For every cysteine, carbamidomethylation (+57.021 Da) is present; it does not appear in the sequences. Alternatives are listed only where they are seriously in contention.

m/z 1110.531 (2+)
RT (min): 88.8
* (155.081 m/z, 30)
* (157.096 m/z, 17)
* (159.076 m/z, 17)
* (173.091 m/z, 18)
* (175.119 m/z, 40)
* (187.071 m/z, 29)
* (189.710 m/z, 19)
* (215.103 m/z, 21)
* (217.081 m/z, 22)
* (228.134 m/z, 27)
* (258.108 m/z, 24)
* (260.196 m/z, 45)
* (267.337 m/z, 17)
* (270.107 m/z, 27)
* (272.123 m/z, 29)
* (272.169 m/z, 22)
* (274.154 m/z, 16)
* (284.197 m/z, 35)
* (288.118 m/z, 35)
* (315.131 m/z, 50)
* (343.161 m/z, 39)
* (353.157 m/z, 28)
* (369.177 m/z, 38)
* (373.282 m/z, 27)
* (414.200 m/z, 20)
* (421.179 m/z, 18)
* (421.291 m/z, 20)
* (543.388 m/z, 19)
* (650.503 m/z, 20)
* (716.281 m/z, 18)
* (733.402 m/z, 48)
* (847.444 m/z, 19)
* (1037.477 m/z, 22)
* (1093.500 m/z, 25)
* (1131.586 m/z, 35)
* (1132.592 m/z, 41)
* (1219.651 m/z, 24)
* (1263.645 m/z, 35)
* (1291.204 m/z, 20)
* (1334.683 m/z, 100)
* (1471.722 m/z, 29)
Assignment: AGVDATADNADTSDQGSTGIILK (90%)
Modified residues: none
Elemental formula: C90H150N26O39
Explained intensity: 36%
Bonds covered: 8 of 22
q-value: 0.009
Source protein: TRAF3-interacting protein 1 (CHLRE_11g467739v5, A8JBY2)
Taxon: Chlamydomonas reinhardtii
Order not shown by the fragments: A1-V3, T6-A10, T12-T18, G19-I20, L22-K23
Matched peaks: 228.134 -> b3, 260.196 -> y2, 270.107 -> int(DAT-H2O), 272.123 -> int(GVD), 284.197 -> int(GII), 288.118 -> int(DAT), 343.161 -> b4, 373.282 -> y3, 414.200 -> b5, 543.388 -> y5, 1219.651 -> y12, 1334.683 -> y13

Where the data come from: This sample is of Chlamydomonas reinhardtii origin. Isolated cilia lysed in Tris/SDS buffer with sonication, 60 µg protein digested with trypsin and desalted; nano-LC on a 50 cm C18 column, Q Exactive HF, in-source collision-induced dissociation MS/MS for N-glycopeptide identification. Sample details: strain: M32; genotype: wild type; material: isolated cilia. The digest was prepared with trypsin. Instrument: Q Exactive HF (fragmentation by HCD).